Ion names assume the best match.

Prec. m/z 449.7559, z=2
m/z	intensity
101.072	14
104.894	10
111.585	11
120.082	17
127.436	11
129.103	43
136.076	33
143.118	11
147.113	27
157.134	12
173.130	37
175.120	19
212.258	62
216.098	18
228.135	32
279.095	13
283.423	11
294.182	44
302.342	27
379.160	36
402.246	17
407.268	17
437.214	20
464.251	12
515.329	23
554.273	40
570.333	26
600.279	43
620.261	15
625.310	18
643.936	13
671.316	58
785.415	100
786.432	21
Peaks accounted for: 101.072: immonium Q, 120.082: immonium F, 129.103: y1-H2O, 136.076: immonium Y, 147.113: y1, 173.130: a2, 294.182: y2, 379.160: int(SQY), 407.268: y3, 570.333: y4, 785.415: y6
Candidate sequences:
  ISQYLFK 95%
Modified residues: none | Mass error: +1.4 ppm | Explained intensity: 43% | Backbone bonds with an ion: 5 of 6 | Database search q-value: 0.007 | Species: Saccharomyces cerevisiae | Observed mass: 897.497 Da | Stretches of unproven order: S2-Q3

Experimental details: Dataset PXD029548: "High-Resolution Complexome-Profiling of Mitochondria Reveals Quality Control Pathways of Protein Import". This sample is of Saccharomyces cerevisiae origin. Experimental condition: material: isolated mitochondria; extract: digitonin-solubilised protein complexes, blue native gel slice; fraction: gel slice 113. Peptides were produced with trypsin as the protease. Acquired on Orbitrap Exploris 480.